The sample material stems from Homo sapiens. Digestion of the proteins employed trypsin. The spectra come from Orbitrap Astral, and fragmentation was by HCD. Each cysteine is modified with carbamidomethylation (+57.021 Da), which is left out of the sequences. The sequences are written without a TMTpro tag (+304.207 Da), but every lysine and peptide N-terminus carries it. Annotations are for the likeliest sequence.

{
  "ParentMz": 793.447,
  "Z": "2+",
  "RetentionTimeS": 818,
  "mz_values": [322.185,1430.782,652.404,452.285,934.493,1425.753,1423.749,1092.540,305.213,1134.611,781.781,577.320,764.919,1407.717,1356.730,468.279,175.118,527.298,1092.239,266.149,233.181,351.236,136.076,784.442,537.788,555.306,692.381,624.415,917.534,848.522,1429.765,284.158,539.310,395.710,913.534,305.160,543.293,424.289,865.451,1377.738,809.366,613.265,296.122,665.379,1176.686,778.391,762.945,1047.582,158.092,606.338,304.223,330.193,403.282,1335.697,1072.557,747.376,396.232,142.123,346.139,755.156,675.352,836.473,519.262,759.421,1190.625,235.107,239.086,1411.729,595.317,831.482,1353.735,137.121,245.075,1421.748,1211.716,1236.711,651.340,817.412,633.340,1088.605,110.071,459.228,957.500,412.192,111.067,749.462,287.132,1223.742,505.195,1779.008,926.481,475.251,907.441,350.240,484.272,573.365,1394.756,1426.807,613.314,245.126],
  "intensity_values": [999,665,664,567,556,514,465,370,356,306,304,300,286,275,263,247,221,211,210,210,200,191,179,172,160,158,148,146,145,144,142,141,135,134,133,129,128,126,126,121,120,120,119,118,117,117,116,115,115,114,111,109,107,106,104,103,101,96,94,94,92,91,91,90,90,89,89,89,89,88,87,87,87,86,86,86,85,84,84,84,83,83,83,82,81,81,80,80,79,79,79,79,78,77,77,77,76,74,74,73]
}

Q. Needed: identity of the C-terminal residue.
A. Arginine, R.

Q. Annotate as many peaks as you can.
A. {"158.092": "y1-NH3", "175.118": "y1", "266.149": "internal PVS-H2O", "284.158": "internal PVS", "305.160": "y2-NH3", "305.213": "intact tag", "322.185": "y2", "424.289": "a1", "452.285": "b1", "484.272": "internal PVSLS", "539.310": "b2", "613.314": "internal PVSLSE", "624.415": "a3", "633.340": "y5-H2O", "651.340": "y5", "652.404": "b3", "749.462": "b4", "784.442": "precursor-H2O++", "848.522": "b5", "917.534": "b6-H2O", "934.493": "y8", "1047.582": "y9", "1134.611": "y10"}

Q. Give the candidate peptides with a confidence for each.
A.
  FSLPVSLSEFR, secure

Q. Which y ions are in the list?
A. y1, y2, y5, y8, y9 and y10.

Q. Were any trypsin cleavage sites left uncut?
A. No, none.

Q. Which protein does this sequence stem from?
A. GATOR1 complex protein NPRL3 (NPRL3, Q12980), residues 368 to 378.